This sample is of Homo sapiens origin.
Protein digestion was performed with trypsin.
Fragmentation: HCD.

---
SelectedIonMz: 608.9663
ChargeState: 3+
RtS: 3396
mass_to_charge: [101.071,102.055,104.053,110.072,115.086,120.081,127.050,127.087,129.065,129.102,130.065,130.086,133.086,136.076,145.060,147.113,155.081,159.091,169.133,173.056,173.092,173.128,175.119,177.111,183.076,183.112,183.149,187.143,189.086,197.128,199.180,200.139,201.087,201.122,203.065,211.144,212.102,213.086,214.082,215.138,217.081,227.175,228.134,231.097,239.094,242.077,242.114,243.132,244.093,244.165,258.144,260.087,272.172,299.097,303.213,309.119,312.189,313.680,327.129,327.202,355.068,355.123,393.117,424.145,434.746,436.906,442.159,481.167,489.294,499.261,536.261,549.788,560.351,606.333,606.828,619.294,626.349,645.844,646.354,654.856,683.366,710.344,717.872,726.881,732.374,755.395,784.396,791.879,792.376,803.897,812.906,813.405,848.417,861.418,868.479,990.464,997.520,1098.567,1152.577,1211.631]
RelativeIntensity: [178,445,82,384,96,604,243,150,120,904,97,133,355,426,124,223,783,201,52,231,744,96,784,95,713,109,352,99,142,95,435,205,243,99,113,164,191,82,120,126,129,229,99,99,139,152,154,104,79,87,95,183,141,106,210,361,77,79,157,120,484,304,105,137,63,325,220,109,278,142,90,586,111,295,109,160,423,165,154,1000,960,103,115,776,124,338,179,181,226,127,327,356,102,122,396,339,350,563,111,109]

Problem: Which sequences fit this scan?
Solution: EAGDSGPLTELEHWKR - 99%

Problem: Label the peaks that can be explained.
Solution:
175.119: y1
303.213: y2
489.294: y3
626.349: y4
313.680: y4++
755.395: y5
868.479: y6
434.746: y6++
997.520: y7
499.261: y7++
1098.567: y8
549.788: y8++
606.333: y9++
654.856: y10++
683.366: y11++
726.881: y12++
784.396: y13++
812.906: y14++
848.417: y15++
201.087: b2
645.844: y10-H2O++
717.872: y12-H2O++
803.897: y14-H2O++
183.076: b2-H2O
355.123: b4-H2O
442.159: b5-H2O
102.055: a1
173.092: a2
101.071: internal-AG-CO
127.050: internal-SG-H2O
127.087: internal-GP-CO
129.065: internal-AG
145.060: internal-SG
155.081: internal-GP
173.056: internal-GD
183.149: internal-PL-CO
187.143: internal-LT-CO
197.128: internal-LT-H2O
203.065: internal-DS
211.144: internal-PL
213.086: internal-TE-H2O
215.138: internal-LT
231.097: internal-TE
242.077: internal-GDS-H2O
242.114: internal-SGP
243.132: internal-EL
244.093: internal-AGD
260.087: internal-GDS
312.189: internal-PLT
110.072: H immonium
159.091: W immonium
813.405: y14++ isotope